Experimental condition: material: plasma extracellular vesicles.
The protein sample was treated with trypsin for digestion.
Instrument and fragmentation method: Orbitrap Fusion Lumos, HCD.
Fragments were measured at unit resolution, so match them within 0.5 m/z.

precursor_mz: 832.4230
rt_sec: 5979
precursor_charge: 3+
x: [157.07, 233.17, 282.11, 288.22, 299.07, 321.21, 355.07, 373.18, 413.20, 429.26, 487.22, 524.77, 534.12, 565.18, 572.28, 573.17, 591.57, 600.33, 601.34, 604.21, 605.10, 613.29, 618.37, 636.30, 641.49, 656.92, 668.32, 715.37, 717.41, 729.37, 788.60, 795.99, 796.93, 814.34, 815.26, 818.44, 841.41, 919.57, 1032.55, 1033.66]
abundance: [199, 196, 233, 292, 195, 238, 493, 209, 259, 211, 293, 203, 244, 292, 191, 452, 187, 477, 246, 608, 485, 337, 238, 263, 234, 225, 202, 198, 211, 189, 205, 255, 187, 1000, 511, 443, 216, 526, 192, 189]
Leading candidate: (pyro)-QNFNLQLQPYSFITTLSNDLR [very strong, 99%]
PTMs: cyclisation to pyroglutamate on the N-terminus; Chemical formula: C113H171N29O35; Calculated monoisotopic mass: 2494.2492 Da; Share of listed intensity explained: 40%; Bonds covered: 11 of 20
Assigned peaks: 157.07 -> y1-H2O, 288.22 -> y2, 355.07 -> b3-H2O, 373.18 -> b3, 487.22 -> b4, 572.28 -> a5, 600.33 -> b5, 601.34 -> b5+i, 604.21 -> y5, 715.37 -> y12(2+), 717.41 -> y6, 818.44 -> y7, 841.41 -> b7, 919.57 -> y8, 1032.55 -> y9